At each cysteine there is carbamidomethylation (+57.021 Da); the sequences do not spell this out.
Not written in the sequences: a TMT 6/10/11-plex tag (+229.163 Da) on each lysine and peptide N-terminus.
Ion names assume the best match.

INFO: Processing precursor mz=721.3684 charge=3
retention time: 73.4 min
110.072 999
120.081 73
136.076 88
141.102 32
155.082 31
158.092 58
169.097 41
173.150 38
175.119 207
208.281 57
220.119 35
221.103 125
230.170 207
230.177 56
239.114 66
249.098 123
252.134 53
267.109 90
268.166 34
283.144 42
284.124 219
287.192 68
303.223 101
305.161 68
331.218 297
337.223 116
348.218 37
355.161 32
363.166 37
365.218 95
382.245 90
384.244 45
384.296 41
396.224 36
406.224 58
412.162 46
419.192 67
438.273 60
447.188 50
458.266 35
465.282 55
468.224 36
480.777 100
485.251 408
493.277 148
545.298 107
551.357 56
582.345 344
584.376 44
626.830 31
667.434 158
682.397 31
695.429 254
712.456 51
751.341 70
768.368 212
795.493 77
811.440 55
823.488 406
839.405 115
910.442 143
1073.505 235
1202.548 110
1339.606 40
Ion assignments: 110.072 imm H; 120.081 imm F; 136.076 imm Y; 141.102 int AP-CO; 155.082 int PG; 158.092 y1-NH3; 169.097 int AP; 175.119 y1; 230.170 tag ion; 239.114 int HE-CO; 249.098 int HE-H2O; 252.134 int PPG; 267.109 int HE; 268.166 int PGL; 284.124 int PAD; 303.223 a1; 305.161 y2-NH3; 331.218 b1; 355.161 int APAD; 365.218 int PPGL; 396.224 int PGLQ; 447.188 int PADY; 468.224 y3-NH3; 480.777 b7(2+); 485.251 y3; 493.277 int PPGLQ; 545.298 b8(2+); 582.345 b4; 626.830 b9(2+); 667.434 a5; 695.429 b5; 751.341 y6-NH3; 768.368 y6; 795.493 a6; 823.488 b6; 839.405 y7; 910.442 y8; 1073.505 y9; 1202.548 y10; 1339.606 y11
Top hit: TPPGLQHEYAAPADYFR
Match confidence: 0.99
Lower-ranked matches: none
Mass error: +1.8 ppm
Share of listed intensity explained: 82%
Cleavages seen: 11 of 16
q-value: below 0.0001
Precursor neutral mass: 2161.083 Da
Order not shown by the fragments: P2-G4, P12-D14, Y15-F16

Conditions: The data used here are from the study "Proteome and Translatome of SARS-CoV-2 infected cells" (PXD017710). The sample is from Homo sapiens. The sample: run type: fraction series; material: cells; fraction: 4. For digestion, trypsin was used. Setup: Q Exactive HF, HCD.